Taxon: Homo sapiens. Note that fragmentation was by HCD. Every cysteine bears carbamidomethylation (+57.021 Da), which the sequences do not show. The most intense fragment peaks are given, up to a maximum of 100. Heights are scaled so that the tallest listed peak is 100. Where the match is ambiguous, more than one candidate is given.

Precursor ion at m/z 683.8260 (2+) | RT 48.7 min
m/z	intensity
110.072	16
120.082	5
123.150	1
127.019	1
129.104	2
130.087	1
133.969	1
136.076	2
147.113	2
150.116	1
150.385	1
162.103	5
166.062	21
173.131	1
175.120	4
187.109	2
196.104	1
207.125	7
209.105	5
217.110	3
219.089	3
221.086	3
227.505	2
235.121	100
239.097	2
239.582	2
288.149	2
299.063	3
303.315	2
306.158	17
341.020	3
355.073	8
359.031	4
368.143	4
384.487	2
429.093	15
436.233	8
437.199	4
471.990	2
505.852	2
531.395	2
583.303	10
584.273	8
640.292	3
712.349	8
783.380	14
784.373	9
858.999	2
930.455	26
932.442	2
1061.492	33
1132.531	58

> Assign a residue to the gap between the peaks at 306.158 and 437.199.
Between the peaks lies a gap of 131.041, matching methionine (M), for which the residue mass is 131.040.

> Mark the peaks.
y1 +R: 175.120
y4 +FGG: 436.233
y5 +F: 583.303
y6 +E: 712.349
y7 +A: 783.380
y8 +F: 930.455
y9 +M: 1061.492
y10 +A: 1132.531
b2 +PH: 235.121
b3 +A: 306.158
b4 +M: 437.199
b5 +F: 584.273
b2-H2O: 217.110
b3-H2O: 288.149
a2: 207.125
internal HA: 209.105
Imm-H: 110.072
Imm-F: 120.082

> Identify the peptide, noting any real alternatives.
* PHAMFAEFFGGR [99%]

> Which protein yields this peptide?
DnaJ homolog subfamily B member 1 (DNAJB1, P25685), residues 98 to 109.